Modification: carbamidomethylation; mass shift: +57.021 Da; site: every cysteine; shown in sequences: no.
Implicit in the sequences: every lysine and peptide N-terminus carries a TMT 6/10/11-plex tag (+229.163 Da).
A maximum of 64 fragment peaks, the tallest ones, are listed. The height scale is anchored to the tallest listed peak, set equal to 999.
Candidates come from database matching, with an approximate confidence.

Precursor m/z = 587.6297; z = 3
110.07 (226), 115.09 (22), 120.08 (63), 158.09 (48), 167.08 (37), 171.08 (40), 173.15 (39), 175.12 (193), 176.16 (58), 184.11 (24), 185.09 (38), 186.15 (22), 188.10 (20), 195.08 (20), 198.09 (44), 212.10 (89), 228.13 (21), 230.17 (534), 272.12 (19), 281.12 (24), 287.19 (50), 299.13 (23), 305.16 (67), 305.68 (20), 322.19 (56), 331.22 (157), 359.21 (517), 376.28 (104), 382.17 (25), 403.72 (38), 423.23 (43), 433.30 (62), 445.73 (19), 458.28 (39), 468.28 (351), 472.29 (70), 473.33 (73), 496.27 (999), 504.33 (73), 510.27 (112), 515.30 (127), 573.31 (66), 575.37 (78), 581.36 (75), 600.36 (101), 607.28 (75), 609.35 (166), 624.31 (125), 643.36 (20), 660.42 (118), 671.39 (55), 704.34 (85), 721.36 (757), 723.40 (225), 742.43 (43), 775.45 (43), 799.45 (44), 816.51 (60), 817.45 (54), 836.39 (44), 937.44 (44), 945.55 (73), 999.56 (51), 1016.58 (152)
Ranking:
* EHLNTTDPNSTFR - 0.99
Modifications: only the fixed ones | Theoretical neutral mass: 1759.8692 Da | Matched intensity: 72% | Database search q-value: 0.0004 | Source protein: Dual specificity protein kinase CLK1 (CLK1, P49759) | Location: 211-223 | Taxon: Homo sapiens | Neutral mass: 1759.867 Da | Termini: one end was not made by the enzyme | Residues whose order the peaks leave open: none
Peak identities: 110.07 = imm H, 120.08 = imm F, 158.09 = y1-NH3+, 175.12 = y1+, 184.11 = internal PN-CO, 212.10 = internal PN, 228.13 = internal LN, 230.17 = intact tag, 281.12 = internal PNS-H2O, 299.13 = internal PNS, 305.16 = y2-NH3+, 322.19 = y2+, 331.22 = a1+, 359.21 = b1+, 403.72 = b5-H2O++, 423.23 = y3+, 468.28 = a2+, 496.27 = b2+, 510.27 = y4+, 581.36 = a3+, 607.28 = y5-NH3+, 609.35 = b3+, 624.31 = y5+, 704.34 = y6-NH3+, 721.36 = y6+, 723.40 = b4+, 836.39 = y7+, 937.44 = y8+

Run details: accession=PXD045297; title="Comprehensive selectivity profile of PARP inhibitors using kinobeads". The sample comes from Homo sapiens. Sample details: material: lysate mix of HEK293, K-562, HepG2 cells and placenta; method: kinobeads pull-down, TMT labelled. Protease used: trypsin.